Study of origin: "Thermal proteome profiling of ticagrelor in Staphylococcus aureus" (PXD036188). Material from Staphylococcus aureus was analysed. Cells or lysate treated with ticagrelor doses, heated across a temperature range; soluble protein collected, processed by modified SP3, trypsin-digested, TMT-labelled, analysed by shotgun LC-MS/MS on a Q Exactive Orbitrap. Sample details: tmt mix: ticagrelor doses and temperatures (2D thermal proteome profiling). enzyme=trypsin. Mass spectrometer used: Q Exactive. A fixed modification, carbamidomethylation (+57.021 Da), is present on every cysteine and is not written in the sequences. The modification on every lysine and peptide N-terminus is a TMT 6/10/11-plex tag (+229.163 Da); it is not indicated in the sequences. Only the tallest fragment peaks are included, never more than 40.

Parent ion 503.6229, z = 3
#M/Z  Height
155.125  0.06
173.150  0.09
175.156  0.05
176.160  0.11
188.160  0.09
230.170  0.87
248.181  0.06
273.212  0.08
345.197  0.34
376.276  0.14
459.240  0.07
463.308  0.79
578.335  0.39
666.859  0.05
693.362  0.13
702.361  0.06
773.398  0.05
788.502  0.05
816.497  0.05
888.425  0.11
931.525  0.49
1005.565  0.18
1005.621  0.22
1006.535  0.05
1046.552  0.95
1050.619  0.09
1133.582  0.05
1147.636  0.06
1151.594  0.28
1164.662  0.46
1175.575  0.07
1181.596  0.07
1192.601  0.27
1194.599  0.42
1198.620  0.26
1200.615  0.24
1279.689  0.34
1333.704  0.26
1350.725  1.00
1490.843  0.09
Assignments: 376.276 (y1 +K), 463.308 (y2 +S), 578.335 (y3 +D), 693.362 (y4 +D), 1050.619 (y5 +K), 1164.662 (y6 +N), 345.197 (b1 +D), 459.240 (b2 +N), 816.497 (b3 +K), 931.525 (b4 +D), 1046.552 (b5 +D), 1133.582 (b6 +S), 1147.636 (y6-17), 788.502 (a3), 702.361 (int. NKDD), 230.170 (whole tag)
Candidate peptides:
1. DNKDDSK | almost certain
Modified residues: only the fixed ones | Precursor mass error: +1.2 ppm | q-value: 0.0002 | From protein: Uncharacterized lipoprotein SAV2368 (SAV2368, Q99RQ9) | Species: Staphylococcus aureus